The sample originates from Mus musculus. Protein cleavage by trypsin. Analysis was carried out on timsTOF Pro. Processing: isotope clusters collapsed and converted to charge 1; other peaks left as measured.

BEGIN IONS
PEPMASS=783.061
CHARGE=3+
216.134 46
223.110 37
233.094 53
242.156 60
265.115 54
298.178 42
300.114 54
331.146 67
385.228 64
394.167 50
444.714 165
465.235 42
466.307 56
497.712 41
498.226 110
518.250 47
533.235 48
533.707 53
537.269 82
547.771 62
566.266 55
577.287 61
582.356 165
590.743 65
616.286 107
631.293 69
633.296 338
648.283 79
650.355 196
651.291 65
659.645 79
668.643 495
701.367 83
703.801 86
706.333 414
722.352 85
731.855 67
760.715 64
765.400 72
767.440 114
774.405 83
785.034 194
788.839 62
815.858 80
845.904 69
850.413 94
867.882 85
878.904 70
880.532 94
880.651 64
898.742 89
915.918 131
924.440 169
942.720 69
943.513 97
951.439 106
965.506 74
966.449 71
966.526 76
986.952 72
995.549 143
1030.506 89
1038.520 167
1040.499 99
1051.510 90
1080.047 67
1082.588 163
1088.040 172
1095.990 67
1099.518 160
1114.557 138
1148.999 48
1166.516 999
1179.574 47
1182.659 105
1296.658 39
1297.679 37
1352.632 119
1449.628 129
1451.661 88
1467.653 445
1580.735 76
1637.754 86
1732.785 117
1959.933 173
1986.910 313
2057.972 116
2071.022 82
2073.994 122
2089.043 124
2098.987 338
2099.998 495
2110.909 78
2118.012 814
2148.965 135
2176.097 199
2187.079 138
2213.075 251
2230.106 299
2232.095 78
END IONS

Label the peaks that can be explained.
y5 582.356, y7 +GQ 767.440, y8 +L 880.532, y9 +D 995.549, y10 +S 1082.588, y12 +DV 1296.658, y16^2+ 924.440, y18^2+ +ID 1038.520, y19^2+ +V 1088.040, b8^2+ 444.714, b9 +Y 1051.510, b10 +D 1166.516, b11^2+ +V 633.296, b12 +S 1352.632, b13 +D 1467.653, b14 +L 1580.735, b15 +G 1637.754, b20 2230.106, y18-18 2057.972, y20-18^2+ 1114.557, b13-18 1449.628, b18-17 1986.910, b19-18 2098.987, b19-17 2099.998, b20-17 2213.075

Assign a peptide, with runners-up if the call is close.
TAVIDHHNYDVSDLGQHTLIV (confident, 99%)

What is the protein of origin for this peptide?
Dolichyl-diphosphooligosaccharide--protein glycosyltransferase 48 kDa subunit (Ddost, O54734), residues 139 to 159.

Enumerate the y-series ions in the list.
y5, y7, y8, y9, y10, y12, y16, y18 and y19.